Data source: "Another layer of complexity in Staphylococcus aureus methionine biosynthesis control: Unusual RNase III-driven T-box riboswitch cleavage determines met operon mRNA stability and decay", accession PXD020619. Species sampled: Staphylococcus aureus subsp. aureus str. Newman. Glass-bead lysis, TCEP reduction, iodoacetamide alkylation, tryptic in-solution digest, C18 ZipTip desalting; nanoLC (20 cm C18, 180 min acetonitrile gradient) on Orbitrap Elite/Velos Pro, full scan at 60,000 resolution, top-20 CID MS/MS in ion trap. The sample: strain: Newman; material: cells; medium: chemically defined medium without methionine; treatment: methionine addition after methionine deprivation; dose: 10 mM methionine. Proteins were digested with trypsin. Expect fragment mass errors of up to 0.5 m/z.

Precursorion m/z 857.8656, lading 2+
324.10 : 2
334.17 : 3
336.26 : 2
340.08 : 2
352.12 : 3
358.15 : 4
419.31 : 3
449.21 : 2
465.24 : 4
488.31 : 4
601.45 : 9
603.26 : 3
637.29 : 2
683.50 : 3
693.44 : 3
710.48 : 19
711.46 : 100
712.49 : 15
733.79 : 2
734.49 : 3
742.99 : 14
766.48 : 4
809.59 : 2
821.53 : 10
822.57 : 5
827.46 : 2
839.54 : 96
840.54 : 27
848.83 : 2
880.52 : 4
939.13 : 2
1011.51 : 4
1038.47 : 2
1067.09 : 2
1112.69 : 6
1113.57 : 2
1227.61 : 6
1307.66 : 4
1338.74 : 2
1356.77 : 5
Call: TEKEDTMNENDNFK, probability 0.99
Error: +0.8 ppm
Explained intensity: 41%
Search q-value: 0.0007
Peak assignments:
324.10 : 2 "unassigned"
334.17 : 3 "unassigned"
336.26 : 2 "unassigned"
340.08 : 2 "unassigned"
352.12 : 3 "unassigned"
358.15 : 4 "unassigned"
419.31 : 3 "unassigned"
449.21 : 2 "unassigned"
465.24 : 4 "unassigned"
488.31 : 4 "b4+"
601.45 : 9 "unassigned"
603.26 : 3 "b5+"
637.29 : 2 "y5+"
683.50 : 3 "unassigned"
693.44 : 3 "unassigned"
710.48 : 19 "unassigned"
711.46 : 100 "b12++"
712.49 : 15 "unassigned"
733.79 : 2 "unassigned"
734.49 : 3 "unassigned"
742.99 : 14 "y12++"
766.48 : 4 "y6+"
809.59 : 2 "unassigned"
821.53 : 10 "unassigned"
822.57 : 5 "unassigned"
827.46 : 2 "unassigned"
839.54 : 96 "unassigned"
840.54 : 27 "unassigned"
848.83 : 2 "unassigned"
880.52 : 4 "y7+"
939.13 : 2 "unassigned"
1011.51 : 4 "y8+"
1038.47 : 2 "unassigned"
1067.09 : 2 "unassigned"
1112.69 : 6 "y9+"
1113.57 : 2 "y9+ M+1"
1227.61 : 6 "y10+"
1307.66 : 4 "b11+"
1338.74 : 2 "y11-H2O+"
1356.77 : 5 "y11+"